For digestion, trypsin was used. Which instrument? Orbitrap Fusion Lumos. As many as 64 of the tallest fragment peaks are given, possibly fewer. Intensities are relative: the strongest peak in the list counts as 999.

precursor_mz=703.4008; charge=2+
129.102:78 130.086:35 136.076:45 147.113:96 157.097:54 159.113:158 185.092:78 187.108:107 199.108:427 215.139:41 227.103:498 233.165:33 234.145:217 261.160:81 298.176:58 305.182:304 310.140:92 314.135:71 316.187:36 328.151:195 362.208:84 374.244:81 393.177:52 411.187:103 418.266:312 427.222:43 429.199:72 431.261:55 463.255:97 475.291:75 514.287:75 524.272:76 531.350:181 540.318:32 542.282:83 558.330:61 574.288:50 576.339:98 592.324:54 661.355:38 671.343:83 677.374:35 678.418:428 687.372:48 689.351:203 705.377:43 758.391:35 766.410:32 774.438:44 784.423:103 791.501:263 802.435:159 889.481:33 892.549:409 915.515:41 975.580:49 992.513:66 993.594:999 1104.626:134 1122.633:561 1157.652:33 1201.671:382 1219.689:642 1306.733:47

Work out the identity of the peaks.
y1 = 147.113, y2 = 234.145, y3 = 305.182, y4 = 418.266, y5 = 531.350, y6 = 678.418, y7 = 791.501, y8 = 892.549, y9 = 993.594, y10 = 1122.633, y11 = 1219.689, y12 = 1306.733, b2 = 187.108, y1-H2O = 129.102, y1-NH3 = 130.086, y9-H2O = 975.580, y10-H2O = 1104.626, y11-H2O = 1201.671, a2 = 159.113, SP-CO internal = 157.097, SP internal = 185.092, PE-CO internal = 199.108, TL internal = 215.139, PE internal = 227.103, LF-CO internal = 233.165, LF internal = 261.160, TTL-H2O internal = 298.176, PET-H2O internal = 310.140, SPE internal = 314.135, TTL internal = 316.187, PET internal = 328.151, TLF internal = 362.208, LFI internal = 374.244, PETT internal = 429.199, TTLF internal = 463.255, TLFI internal = 475.291, PETTL internal = 542.282, PETTLF internal = 689.351

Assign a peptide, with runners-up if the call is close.
VSPETTLFIIASK - 99%

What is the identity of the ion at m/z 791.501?
Identity of m/z 791.501: y7 - the last 7 residues (LFIIASK), charge 1+.

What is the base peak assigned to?
That's y9 at m/z 993.594, in other words the last 9 residues (TTLFIIASK), charge 1+.

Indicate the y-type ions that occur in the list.
y1, y2, y3, y4, y5, y6, y7, y8, y9, y10, y11 and y12.

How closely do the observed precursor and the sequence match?
Using the theoretical m/z of 703.4005, one obtains an error of +0.4 ppm.